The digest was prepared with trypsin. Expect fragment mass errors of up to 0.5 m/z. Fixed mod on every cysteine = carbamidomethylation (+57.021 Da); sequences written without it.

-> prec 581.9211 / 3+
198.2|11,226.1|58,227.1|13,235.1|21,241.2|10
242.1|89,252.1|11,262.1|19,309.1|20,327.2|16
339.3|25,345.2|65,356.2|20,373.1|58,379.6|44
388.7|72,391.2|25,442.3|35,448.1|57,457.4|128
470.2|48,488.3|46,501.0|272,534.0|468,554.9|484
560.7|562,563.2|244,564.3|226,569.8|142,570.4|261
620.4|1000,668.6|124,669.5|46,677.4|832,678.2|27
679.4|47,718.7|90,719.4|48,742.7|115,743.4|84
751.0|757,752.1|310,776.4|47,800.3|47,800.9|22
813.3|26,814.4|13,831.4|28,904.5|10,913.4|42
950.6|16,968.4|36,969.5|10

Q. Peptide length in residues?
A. Residues: 17.

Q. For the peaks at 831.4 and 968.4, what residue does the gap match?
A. The peaks are 137.0 apart, matching histidine (H) with residue mass 137.1.

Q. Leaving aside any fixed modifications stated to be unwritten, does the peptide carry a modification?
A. Yes, this peptide has oxidation on M4 and a heavy SILAC label on R17.

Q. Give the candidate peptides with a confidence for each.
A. GSVM(+15.99)NPNDHPHGGGEGR(+10.01) 99%

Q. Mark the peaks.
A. {"y12++": 620.4, "y13++": 677.4, "y14++": 751.0, "y14+++": 501.0, "y9++": 457.4, "y13-H2O++ or y13-NH3++": 668.6, "b15-H2O++ or y14-NH3++": 742.7, "y2": 242.1, "y8++": 388.7, "b4-H2O": 373.1, "b3-H2O": 226.1, "y7": 679.4, "y15++": 800.3, "y8": 776.4, "b5-NH3": 488.3, "y9": 913.4, "b9": 968.4, "b8": 831.4, "b8-H2O": 813.3, "b4": 391.2, "b8-H2O isotope": 814.4, "b9 isotope": 969.5}

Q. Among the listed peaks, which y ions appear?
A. y2, y7, y8, y9, y12, y13, y14 and y15.

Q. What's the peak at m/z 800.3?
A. The peak at m/z 800.3 comes from y15++, that is, the last 15 residues (VMNPNDHPHGGGEGR), charge 2+.

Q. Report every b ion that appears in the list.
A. b4, b8 and b9.

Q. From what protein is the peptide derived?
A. Large ribosomal subunit protein uL2 (rplB, A6QJ89), residues 222 to 238.